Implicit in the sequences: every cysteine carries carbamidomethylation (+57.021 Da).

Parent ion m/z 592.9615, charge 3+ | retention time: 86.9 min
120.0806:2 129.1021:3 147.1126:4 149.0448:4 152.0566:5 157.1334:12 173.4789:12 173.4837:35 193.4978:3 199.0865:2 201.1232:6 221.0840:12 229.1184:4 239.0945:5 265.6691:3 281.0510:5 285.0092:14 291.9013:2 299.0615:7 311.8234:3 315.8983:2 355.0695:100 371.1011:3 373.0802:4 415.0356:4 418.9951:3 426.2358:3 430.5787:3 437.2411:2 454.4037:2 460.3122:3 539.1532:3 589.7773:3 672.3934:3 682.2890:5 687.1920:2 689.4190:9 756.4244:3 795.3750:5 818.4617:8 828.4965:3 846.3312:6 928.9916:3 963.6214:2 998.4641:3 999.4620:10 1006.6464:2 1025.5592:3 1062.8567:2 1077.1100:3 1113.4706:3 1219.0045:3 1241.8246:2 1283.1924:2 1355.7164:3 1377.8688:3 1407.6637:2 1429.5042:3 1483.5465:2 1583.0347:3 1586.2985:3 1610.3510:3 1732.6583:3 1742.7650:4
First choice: VELCDDNLEQTLTVK
Chance of being right: 90%
Elemental formula: C74H125N19O29S; Calculated mass: 1775.8611 Da; Precursor error: +0.9 ppm; Share of listed intensity explained: 12%; Bond coverage: 6 of 14; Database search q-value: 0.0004; From protein: glucose-6-phosphate 1-epimerase (CHLRE_07g347100v5, A8ITZ0); Residues: 115-129; Measured neutral mass: 1775.863 Da; Order taken from the database: V1-E2, L3-N7, Q10-T11, L12-V14
Ion assignments:
129.1021: y1-H2O
147.1126: y1
201.1232: a2
229.1184: b2
460.3122: y4
672.3934: y6-NH3
689.4190: y6
818.4617: y7
846.3312: b7

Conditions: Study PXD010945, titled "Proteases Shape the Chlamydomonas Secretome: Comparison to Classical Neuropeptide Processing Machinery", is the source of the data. Source species: Chlamydomonas reinhardtii. The protease here was trypsin. The spectra come from Orbitrap Fusion, and fragmentation was by HCD.